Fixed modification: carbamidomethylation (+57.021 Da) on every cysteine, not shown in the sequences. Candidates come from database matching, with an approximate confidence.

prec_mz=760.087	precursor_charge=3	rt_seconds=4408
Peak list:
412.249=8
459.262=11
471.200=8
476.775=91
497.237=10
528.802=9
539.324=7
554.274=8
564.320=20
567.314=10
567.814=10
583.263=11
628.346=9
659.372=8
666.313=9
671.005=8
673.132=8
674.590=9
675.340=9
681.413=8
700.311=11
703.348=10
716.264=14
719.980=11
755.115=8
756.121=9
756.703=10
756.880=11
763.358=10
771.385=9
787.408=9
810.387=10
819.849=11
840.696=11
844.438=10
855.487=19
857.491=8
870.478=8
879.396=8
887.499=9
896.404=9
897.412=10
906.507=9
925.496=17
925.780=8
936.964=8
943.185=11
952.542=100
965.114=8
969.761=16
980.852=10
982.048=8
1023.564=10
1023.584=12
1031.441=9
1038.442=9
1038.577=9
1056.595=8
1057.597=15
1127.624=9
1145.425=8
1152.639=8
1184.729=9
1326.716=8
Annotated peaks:
659.37  y6
855.49  y8
952.54  y9
476.78  y9++
1023.58  y10
844.44  b8
1056.60  b10
1127.62  b11
1326.72  b13
567.31  y11-H2O++
567.81  y11-NH3++
925.50  b9-H2O
1038.58  b10-H2O
Top candidate: LLTESVNSVIAQAPPVAQEALK - 90%
Monoisotopic mass: 2277.2580 Da | Intensity explained: 39% | Backbone bonds with an ion: 7 of 21 | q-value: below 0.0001 | Protein match: Dystrophin (DMD, P11532) | Organism: Homo sapiens

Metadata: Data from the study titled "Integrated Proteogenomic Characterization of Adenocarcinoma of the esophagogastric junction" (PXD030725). The origin of the sample is Homo sapiens. Sample details: material: esophagogastric junction tissue. Digestion was done with trypsin. Mass spectrometer used: autoflex.